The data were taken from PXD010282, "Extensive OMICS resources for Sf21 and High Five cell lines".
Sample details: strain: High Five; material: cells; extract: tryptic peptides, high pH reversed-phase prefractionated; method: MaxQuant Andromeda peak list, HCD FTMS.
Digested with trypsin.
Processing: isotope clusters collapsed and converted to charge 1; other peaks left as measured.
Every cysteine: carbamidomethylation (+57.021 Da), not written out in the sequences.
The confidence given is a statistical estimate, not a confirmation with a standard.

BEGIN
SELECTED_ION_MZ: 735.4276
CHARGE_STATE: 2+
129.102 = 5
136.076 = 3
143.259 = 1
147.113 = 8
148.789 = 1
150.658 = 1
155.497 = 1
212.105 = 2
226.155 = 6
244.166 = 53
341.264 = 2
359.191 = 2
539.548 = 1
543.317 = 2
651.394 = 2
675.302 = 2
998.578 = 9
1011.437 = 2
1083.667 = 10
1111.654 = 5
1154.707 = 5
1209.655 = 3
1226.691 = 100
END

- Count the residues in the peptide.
  Peptide length = 13 residues.

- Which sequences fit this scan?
  RIVPGQYLAIDPK - 0.99

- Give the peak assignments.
  129.102 [y1-H2O] | 136.076 [immonium Y] | 147.113 [y1] | 226.155 [y2-H2O] | 244.166 [y2] | 341.264 [a3] | 359.191 [y3] | 543.317 [y5] | 651.394 [b6] | 998.578 [b9] | 1083.667 [a10] | 1111.654 [b10] | 1209.655 [b11-NH3] | 1226.691 [b11]

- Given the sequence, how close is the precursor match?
  The expected m/z is 735.4274, making the error +0.3 ppm.

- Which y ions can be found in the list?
  y1, y2, y3 and y5.